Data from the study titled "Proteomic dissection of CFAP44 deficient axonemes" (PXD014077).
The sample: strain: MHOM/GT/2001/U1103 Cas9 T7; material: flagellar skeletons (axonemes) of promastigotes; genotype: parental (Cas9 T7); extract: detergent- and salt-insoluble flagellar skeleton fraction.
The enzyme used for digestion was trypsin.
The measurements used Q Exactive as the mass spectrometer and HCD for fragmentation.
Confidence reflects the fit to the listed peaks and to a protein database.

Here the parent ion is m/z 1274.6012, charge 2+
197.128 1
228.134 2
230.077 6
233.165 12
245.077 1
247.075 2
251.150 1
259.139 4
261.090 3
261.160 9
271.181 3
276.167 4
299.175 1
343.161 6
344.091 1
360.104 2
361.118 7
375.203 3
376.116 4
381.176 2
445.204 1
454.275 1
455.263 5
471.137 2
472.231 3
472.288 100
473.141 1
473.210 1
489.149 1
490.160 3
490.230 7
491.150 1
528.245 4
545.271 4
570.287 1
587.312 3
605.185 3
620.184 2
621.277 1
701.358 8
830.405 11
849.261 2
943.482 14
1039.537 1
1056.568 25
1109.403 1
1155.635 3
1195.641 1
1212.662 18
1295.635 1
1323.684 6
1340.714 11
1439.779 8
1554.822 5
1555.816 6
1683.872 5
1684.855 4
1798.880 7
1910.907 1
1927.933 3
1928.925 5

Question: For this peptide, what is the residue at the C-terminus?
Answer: It is arginine (R).

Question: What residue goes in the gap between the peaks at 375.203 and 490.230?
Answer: Peak-to-peak difference 115.027; matches aspartate (D), residue mass 115.027.

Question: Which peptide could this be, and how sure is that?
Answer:
#1 FLNDMEDEDVQGVLLENDPVTR | 99%

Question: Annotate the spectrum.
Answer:
197.128 → PV internal
228.134 → LN internal
230.077 → ND internal
233.165 → a2
245.077 → ED internal
247.075 → DM internal
259.139 → y2-NH3
261.090 → ME internal
261.160 → b2
276.167 → y2
343.161 → LND internal
360.104 → DED internal
361.118 → NDM internal
375.203 → b3
376.116 → DME internal
454.275 → y4-H2O
455.263 → y4-NH3
472.288 → y4
473.210 → b4-NH3
489.149 → EDED internal
490.160 → NDME internal
490.230 → b4
570.287 → y5-NH3
587.312 → y5
621.277 → b5
701.358 → y6
830.405 → y7
943.482 → y8
1039.537 → y9-NH3
1056.568 → y9
1109.403 → b9
1155.635 → y10
1195.641 → y11-NH3
1212.662 → y11
1323.684 → y12-NH3
1340.714 → y12
1439.779 → y13
1554.822 → y14
1555.816 → y14 iso1
1683.872 → y15
1798.880 → y16
1910.907 → y17-NH3
1927.933 → y17
1928.925 → y17 iso1